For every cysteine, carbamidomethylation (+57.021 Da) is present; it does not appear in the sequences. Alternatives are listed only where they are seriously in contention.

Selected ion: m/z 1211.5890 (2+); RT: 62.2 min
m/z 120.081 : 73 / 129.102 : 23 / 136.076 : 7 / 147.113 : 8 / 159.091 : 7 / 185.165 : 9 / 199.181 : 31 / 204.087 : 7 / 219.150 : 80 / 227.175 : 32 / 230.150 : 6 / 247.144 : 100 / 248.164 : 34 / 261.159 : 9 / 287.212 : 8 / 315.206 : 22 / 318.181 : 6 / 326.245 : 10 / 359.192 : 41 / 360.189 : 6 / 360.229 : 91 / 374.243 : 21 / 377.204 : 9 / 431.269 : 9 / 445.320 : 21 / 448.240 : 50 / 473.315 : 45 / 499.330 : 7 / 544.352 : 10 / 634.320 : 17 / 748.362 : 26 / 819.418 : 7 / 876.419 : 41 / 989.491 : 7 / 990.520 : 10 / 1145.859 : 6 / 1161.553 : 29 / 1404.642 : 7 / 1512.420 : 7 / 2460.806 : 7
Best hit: FVIILADDMGWGDLGANWAETK [confident]
Chemical formula: C111H164N26O33S | Calculated monoisotopic mass: 2421.1675 Da | Bonds covered: 12 of 21 | From protein: Arylsulfatase G (ARSG, Q96EG1) | Protein positions: 38-59 | Taxon: Homo sapiens | Neutral mass: 2421.163 Da | Order not shown by the fragments: F1-V2, L5-M9, G10-W11, G12-L14, G15-A16
Ion assignments:
- b2, 247.144
- b3, 360.229
- a2, 219.150
- imm F, 120.081
- y4, 448.240
- b4, 473.315
- y3-H2O, 359.192
- y8, 876.419
- y2, 248.164
- internal II, 227.175
- internal II-CO, 199.181
- y11, 1161.553
- y6, 748.362
- y1-H2O, 129.102
- a4, 445.320
- y5, 634.320
- internal VII, 326.245
- y3, 377.204
- y1, 147.113
- imm W, 159.091
- y13, 1404.642
- y2-H2O, 230.150

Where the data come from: Species sampled: Homo sapiens. Fragmentation = HCD.